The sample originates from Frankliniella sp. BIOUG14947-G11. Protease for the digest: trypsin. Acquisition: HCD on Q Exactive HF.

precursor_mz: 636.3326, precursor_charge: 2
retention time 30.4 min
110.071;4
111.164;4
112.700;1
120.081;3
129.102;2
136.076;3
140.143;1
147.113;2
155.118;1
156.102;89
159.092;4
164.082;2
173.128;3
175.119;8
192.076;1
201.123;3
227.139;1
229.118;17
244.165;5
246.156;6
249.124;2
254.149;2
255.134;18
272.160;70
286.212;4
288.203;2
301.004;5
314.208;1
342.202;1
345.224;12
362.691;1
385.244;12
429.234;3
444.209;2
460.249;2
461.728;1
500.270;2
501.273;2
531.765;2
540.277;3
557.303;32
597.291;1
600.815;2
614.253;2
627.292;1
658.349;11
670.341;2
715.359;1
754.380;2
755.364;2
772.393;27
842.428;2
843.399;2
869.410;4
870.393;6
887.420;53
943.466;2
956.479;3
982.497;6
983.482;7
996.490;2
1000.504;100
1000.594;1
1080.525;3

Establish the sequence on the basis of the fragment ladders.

A neutral mass of 1270.651 Da follows from the precursor at m/z 636.3326 with charge 2+.

Reading the y ions from the C-terminus, with water plus a proton (19.018) as the start:
y1 175.119: +156.101 = R
y2 246.156: +71.037 = A
y3 345.224: +99.068 = V
y4 460.249: +115.025 = D
y5 557.303: +97.054 = P
y6 658.349: +101.046 = T
y7 772.393: +114.044 = N
y8 887.420: +115.027 = D
y9 1000.504: +113.084 = L/I
Remaining mass between the last y ion and MH+: 271.15 = residues not identified by this step

b series, read from the N-terminus, starting from a proton (1.007):
b? 272.160: +271.153 = residues not identified by this step
b? 385.244: +113.084 = L/I
b? 500.270: +115.026 = D
b? 715.359: +215.089 = a mass that would fit N + T, or Q + S

These singly charged ions give only part of the sequence: [gap 271.153]LDNTPDVAR. Read L as L or I.

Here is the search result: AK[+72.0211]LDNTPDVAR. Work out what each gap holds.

AK[+72.0211] accounts for the 271.153 gap (calc. 271.153).
Whole peptide: calculated 1270.652 Da, measured 1270.651.

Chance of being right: 90%
Fragment assignments: 175.12 -> y1, 201.12 -> internal-LD-CO, 229.12 -> internal-LD, 244.17 -> a2, 246.16 -> y2, 254.15 -> b2-H2O, 255.13 -> b2-NH3, 272.16 -> b2, 286.21 -> internal-K[+72.0211]L-CO, 314.21 -> internal-K[+72.0211]L, 345.22 -> y3, 385.24 -> b3, 429.23 -> internal-K[+72.0211]LD, 444.21 -> y8^2, 460.25 -> y4, 500.27 -> b4, 540.28 -> y5-NH3, 557.30 -> y5, 597.29 -> b5-NH3, 600.82 -> y10^2, 658.35 -> y6, 715.36 -> b6, 754.38 -> y7-H2O, 755.36 -> y7-NH3, 772.39 -> y7, 869.41 -> y8-H2O, 870.39 -> y8-NH3, 887.42 -> y8, 982.50 -> y9-H2O, 983.48 -> y9-NH3, 1000.50 -> y9, 1080.53 -> b10-NH3